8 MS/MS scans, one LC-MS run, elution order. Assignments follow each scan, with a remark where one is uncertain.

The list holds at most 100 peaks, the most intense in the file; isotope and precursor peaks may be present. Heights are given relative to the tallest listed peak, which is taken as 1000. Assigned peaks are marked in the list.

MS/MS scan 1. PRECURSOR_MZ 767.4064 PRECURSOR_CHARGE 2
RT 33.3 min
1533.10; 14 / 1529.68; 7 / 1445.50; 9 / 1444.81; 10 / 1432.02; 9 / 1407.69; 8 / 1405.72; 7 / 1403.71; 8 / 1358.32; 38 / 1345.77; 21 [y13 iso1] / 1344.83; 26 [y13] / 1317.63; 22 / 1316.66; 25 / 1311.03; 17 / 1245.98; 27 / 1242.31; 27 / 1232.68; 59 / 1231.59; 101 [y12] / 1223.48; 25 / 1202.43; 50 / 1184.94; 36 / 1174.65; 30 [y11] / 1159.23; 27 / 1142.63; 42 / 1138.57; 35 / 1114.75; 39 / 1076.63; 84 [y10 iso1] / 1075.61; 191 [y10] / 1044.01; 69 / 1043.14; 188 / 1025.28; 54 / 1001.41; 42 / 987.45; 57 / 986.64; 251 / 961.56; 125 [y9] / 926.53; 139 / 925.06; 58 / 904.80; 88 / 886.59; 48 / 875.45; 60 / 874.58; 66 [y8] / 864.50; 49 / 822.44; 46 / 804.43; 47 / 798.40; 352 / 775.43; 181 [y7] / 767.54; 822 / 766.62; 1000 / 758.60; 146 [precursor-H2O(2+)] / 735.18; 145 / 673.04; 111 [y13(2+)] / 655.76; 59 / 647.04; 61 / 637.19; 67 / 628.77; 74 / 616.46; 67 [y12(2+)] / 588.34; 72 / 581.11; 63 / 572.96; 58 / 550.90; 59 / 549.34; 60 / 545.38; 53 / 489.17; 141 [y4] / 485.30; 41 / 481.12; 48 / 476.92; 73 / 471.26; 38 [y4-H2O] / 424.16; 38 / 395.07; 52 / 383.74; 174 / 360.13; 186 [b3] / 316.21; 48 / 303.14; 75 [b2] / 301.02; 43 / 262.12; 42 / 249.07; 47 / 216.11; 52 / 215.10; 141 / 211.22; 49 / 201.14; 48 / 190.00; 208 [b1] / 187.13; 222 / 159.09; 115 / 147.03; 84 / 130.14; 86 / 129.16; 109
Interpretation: (+42.01)-M(+15.99)IGVNSVQSASKVR 0.99
Monoisotopic mass: 1532.7981 Da | Intensity explained: 22% | Measured neutral mass: 1532.798 Da

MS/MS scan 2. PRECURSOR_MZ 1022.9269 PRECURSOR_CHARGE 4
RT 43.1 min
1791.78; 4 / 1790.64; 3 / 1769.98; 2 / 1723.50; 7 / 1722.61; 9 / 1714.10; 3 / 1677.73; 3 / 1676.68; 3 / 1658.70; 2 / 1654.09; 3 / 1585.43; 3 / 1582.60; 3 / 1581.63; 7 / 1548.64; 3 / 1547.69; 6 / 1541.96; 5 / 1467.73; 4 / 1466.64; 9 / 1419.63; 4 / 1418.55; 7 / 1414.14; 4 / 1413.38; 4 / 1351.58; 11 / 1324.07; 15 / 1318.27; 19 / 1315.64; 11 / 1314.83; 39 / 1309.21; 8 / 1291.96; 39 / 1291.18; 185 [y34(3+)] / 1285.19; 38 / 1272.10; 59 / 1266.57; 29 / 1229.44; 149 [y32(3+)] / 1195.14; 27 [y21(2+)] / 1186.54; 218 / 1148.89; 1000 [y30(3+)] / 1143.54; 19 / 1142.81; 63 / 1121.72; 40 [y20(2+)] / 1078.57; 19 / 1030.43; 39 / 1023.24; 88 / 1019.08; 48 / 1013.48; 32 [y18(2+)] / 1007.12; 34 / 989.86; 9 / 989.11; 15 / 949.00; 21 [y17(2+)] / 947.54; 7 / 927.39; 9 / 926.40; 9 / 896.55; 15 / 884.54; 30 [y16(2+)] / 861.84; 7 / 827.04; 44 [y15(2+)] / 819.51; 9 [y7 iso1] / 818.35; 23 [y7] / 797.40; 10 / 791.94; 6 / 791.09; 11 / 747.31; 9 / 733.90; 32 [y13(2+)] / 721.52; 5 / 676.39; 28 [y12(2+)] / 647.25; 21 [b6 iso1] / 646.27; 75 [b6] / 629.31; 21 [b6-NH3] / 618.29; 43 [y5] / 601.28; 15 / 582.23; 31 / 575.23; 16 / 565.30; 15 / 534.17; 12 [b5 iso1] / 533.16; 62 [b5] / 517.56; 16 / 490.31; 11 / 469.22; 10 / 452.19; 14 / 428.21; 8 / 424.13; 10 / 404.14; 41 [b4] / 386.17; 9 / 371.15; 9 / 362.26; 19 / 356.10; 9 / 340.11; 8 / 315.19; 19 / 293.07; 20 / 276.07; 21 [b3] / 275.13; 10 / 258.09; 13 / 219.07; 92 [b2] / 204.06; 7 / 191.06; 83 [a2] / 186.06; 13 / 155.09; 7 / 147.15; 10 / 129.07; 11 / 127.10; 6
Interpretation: M(+15.99)AGQEIPEEGREVEEFSEEEDADDSDDSEAEKQSQK 0.99
Monoisotopic mass: 4087.6720 Da | Intensity explained: 61% | Measured neutral mass: 4087.678 Da

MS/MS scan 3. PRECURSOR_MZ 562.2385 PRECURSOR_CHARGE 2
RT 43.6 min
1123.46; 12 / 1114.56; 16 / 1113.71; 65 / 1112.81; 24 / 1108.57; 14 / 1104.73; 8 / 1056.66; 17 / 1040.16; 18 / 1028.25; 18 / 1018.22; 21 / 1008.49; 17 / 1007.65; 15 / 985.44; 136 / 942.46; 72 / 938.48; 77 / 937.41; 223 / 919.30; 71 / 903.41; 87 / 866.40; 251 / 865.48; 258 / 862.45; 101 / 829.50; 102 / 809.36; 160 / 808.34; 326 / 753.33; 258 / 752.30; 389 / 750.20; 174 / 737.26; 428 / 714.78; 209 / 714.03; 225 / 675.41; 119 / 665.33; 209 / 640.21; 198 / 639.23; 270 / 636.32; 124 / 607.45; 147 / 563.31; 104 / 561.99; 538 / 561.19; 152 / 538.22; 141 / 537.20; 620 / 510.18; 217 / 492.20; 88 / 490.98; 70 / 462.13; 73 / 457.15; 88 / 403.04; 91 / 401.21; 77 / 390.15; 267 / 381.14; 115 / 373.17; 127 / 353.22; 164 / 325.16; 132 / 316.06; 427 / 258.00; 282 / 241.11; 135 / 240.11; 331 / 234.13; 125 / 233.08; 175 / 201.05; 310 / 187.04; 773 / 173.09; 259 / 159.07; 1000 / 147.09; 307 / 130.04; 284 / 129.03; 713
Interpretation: no peptide assigned
Measured neutral mass: 1122.462 Da

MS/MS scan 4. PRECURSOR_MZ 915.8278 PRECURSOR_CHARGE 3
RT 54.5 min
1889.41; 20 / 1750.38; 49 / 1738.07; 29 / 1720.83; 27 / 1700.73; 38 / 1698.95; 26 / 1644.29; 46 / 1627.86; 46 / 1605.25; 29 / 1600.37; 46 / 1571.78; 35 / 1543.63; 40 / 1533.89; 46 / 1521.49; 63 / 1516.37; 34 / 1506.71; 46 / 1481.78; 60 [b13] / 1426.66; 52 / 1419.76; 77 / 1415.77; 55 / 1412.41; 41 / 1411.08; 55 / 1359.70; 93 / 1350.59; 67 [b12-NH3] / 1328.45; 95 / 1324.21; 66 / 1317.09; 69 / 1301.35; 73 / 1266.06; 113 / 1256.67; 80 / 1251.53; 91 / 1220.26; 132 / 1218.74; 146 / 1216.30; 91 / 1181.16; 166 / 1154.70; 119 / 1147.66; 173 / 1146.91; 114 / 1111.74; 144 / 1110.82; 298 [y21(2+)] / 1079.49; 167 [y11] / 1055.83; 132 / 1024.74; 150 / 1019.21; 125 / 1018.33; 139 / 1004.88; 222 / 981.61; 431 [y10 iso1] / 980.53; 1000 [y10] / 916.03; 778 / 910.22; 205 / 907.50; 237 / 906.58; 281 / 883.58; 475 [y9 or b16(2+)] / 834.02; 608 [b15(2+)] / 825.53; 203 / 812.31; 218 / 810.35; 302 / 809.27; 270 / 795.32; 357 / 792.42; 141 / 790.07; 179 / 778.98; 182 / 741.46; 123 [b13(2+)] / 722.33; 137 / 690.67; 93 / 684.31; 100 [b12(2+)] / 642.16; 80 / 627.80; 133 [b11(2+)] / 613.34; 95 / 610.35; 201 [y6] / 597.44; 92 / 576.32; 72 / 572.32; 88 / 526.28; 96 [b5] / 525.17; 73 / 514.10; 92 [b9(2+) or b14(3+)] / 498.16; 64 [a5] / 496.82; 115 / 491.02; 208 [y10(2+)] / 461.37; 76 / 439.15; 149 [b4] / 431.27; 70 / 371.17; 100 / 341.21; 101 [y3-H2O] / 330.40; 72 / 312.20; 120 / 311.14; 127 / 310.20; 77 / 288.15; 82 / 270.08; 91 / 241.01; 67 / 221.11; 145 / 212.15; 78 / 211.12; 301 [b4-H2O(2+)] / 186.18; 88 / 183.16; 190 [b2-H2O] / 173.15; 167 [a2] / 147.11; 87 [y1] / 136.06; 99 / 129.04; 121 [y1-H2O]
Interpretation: LSTHSPFRTLNINGQVPTGDGPPLVK 0.99
Monoisotopic mass: 2744.4610 Da | Intensity explained: 37% | Measured neutral mass: 2744.462 Da

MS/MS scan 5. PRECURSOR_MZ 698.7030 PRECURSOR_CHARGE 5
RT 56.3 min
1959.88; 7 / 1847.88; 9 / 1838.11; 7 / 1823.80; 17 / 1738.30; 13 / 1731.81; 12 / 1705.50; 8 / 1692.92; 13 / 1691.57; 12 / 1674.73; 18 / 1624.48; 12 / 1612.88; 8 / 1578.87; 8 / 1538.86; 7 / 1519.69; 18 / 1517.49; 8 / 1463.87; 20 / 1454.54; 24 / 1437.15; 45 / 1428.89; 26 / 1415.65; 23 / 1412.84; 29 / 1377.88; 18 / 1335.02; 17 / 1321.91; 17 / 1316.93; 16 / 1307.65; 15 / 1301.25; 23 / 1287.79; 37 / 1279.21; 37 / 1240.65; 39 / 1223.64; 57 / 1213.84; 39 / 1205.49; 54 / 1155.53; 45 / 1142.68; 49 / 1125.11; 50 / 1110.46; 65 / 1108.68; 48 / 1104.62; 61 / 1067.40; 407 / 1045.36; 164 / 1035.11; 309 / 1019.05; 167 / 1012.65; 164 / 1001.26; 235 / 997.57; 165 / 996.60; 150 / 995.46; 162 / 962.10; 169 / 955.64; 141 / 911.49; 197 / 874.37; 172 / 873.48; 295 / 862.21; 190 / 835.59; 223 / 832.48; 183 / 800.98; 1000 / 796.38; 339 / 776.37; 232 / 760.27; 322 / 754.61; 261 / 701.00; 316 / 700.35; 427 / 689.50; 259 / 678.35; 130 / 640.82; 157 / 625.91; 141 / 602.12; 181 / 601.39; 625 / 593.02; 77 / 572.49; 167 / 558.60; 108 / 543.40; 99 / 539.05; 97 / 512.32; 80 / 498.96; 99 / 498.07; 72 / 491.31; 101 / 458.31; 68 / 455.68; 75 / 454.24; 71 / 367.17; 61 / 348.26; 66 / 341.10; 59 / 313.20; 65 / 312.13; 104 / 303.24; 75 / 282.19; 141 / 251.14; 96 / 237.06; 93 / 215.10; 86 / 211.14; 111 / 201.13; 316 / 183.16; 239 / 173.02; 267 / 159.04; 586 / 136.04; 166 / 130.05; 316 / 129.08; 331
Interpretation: no peptide assigned
Measured neutral mass: 3488.479 Da

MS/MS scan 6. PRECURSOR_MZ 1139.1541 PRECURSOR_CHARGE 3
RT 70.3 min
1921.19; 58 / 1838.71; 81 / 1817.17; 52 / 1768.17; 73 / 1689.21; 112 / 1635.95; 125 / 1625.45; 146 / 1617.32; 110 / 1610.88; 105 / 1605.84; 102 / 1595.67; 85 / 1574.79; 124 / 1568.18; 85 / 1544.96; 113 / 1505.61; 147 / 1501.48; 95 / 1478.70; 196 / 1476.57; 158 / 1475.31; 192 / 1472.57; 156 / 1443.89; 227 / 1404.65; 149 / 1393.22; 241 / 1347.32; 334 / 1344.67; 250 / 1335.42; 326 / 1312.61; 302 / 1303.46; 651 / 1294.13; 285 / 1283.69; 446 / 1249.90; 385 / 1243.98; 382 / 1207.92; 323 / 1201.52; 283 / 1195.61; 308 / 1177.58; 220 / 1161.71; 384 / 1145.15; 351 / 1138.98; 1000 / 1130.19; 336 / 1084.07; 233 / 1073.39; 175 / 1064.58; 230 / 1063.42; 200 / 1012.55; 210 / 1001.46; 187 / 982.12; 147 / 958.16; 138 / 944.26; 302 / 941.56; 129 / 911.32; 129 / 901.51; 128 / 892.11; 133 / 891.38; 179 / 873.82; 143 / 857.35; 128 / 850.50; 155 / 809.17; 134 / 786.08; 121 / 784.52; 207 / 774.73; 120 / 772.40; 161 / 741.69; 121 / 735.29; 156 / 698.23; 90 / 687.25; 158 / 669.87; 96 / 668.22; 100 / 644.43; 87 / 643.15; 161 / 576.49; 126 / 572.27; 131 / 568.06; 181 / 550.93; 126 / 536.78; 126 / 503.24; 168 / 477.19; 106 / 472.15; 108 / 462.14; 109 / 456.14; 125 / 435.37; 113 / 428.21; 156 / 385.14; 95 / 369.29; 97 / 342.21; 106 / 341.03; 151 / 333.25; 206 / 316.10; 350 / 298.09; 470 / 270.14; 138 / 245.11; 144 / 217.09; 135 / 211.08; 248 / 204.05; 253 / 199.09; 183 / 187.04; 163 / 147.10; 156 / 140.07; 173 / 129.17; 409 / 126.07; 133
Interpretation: unknown
Measured neutral mass: 3414.440 Da

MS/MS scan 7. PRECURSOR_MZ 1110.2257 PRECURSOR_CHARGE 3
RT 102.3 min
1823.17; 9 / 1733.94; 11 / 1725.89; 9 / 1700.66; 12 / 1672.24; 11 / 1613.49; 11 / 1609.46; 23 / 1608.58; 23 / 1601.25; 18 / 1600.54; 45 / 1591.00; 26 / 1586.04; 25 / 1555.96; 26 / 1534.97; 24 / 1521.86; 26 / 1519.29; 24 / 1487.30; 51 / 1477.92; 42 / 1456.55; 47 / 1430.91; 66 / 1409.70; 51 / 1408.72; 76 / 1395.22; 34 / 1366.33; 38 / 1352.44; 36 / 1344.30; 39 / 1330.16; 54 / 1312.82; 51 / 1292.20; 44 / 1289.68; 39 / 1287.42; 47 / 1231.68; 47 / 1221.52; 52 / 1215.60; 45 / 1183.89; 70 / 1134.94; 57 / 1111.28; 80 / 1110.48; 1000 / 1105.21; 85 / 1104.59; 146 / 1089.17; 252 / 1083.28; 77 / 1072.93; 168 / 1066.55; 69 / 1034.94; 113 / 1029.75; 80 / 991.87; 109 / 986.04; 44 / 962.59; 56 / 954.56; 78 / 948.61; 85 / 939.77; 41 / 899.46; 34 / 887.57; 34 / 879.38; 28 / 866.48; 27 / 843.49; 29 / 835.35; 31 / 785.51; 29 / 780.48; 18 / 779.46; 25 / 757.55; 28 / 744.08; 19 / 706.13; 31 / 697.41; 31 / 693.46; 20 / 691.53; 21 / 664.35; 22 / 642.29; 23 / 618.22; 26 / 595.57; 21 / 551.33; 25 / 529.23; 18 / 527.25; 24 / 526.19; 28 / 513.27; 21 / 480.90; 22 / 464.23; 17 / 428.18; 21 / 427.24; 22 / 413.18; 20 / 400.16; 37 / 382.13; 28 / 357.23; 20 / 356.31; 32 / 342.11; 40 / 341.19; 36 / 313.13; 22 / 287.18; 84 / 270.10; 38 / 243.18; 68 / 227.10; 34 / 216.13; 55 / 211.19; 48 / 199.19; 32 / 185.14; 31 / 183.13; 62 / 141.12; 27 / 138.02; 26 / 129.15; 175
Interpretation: unidentified
Measured neutral mass: 3327.655 Da

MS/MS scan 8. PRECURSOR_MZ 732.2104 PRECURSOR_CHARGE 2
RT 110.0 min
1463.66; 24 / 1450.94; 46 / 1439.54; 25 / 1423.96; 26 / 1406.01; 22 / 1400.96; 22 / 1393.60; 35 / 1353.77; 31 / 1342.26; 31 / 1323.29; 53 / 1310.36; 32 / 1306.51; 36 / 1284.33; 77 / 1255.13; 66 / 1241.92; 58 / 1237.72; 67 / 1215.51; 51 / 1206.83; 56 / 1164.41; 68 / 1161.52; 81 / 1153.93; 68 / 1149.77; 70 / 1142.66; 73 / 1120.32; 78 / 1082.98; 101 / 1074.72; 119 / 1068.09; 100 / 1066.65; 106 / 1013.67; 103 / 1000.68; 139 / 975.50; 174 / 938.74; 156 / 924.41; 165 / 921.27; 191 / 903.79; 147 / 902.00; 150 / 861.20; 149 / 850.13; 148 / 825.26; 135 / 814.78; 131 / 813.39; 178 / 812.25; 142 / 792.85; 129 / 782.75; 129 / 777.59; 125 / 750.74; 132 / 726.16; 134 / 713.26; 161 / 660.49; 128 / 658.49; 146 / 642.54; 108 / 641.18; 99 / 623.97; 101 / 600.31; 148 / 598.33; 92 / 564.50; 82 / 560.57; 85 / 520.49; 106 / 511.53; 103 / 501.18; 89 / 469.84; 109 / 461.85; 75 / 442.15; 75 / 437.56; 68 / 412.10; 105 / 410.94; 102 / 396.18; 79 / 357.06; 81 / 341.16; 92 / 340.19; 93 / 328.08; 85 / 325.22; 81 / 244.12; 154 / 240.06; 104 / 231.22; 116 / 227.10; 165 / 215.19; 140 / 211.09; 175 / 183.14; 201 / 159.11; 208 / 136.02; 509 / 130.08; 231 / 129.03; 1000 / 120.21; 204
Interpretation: no confident match
Measured neutral mass: 1462.406 Da

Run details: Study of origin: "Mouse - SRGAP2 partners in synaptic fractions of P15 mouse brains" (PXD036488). The sample originates from Mus musculus. Sample conditions: strain: Swiss; material: brain synaptic membrane fraction; time: postnatal day 15; extract: co-immunoprecipitation, on-bead tryptic digest. The peptides come from proteins digested with trypsin. The measurements used Orbitrap Fusion as the mass spectrometer and HCD for fragmentation. MS2 resolution: low (0.5 m/z tolerance).